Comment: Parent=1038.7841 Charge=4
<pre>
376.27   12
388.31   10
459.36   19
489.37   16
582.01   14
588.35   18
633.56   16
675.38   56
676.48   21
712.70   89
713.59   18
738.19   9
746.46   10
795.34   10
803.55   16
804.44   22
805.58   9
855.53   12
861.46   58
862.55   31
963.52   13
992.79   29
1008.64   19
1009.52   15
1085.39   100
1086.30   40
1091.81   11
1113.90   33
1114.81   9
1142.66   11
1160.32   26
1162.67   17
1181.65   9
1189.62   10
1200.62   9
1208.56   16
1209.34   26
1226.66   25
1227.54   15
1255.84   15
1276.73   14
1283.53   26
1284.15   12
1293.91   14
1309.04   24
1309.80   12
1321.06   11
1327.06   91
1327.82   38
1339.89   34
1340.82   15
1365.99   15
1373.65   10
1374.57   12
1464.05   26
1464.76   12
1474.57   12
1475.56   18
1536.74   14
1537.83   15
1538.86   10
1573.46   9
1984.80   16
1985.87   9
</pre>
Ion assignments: b1 at 376.27 | y3 at 388.31 | y4 at 459.36 | b2 at 489.37 | b8 2+ at 582.01 | y5 at 588.35 | y6 at 675.38 | y6 13C at 676.48 | b10 2+ at 712.70 | b5 at 803.55 | y7 at 804.44 | y7 13C at 805.58 | y8 at 861.46 | y8 13C at 862.55 | b6 at 963.52 | y17 2+ at 992.79 | y9 at 1008.64 | y9 13C at 1009.52 | b14 2+ at 1085.39 | b15 2+ at 1113.90 | y27 3+ at 1160.32 | b8 at 1162.67 | y10-H2O or y18 2+ at 1208.56 | y10 or b17 2+ at 1226.66 | b9 at 1276.73 | b18 2+ at 1283.53 | y20 2+ at 1309.04 | b19 2+ at 1339.89 | y11 at 1373.65 | b21 2+ at 1464.05 | y12 at 1474.57 | b11 at 1536.74 | b11 13C at 1537.83
Putative peptide: (itraq8)-AIANEC(cam)QANFISIK(itraq8)GPELLTM(ox)W(diox)FGESEANVR
Estimated confidence: 90%
Close rivals: none found
Formula: C168[13C]14H287N47[15N]2O57S2
Error: +3.7 ppm
Matched intensity: 62%
Protein: Transitional endoplasmic reticulum ATPase (Vcp, P46462)
Location: 530-560
Neutral mass: 4151.107 Da

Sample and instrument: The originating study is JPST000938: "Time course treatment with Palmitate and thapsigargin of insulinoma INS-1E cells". Biological source: Rattus rattus. Sample details: material: INS-1E insulinoma cells; strain: INS-1E. enzyme=trypsin. The instrument was LTQ Orbitrap Velos, and the fragmentation method was CID. Fragments were measured at unit resolution, so match them within 0.5 m/z.